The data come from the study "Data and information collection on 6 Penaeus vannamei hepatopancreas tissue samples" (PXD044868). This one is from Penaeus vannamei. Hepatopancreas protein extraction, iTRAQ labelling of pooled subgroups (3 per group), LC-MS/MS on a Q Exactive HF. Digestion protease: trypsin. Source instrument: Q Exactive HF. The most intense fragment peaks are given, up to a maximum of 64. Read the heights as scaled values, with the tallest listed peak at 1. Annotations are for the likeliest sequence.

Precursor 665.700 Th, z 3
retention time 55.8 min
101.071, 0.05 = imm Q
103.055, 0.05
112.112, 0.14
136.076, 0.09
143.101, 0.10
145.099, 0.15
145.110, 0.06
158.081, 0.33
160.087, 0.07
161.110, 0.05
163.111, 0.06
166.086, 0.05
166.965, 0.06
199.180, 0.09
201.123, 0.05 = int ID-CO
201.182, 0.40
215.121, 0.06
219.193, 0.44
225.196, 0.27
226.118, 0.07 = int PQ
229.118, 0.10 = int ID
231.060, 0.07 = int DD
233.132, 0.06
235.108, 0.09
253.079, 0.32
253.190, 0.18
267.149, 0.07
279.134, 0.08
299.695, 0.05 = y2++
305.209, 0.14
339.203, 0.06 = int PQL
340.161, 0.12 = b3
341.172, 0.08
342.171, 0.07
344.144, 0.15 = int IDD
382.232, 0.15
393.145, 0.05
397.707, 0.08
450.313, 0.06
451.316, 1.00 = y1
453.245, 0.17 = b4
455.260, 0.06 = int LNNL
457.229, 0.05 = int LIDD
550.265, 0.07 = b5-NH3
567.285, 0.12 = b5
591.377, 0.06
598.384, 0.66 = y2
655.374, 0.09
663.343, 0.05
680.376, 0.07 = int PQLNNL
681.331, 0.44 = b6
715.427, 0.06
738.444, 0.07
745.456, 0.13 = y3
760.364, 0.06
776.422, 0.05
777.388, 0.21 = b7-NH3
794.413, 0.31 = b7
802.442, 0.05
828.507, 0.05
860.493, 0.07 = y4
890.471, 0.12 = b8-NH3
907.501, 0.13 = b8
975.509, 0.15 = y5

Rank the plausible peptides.
- NPQLNNLLIDDFFK(+304.21) - 0.99

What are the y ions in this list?
y1, y2, y3, y4 and y5.

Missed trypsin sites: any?
None were missed.

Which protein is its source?
6-phosphogluconate dehydrogenase, decarboxylating (C7M84_002841, A0A423TPQ2), residues 399 to 412.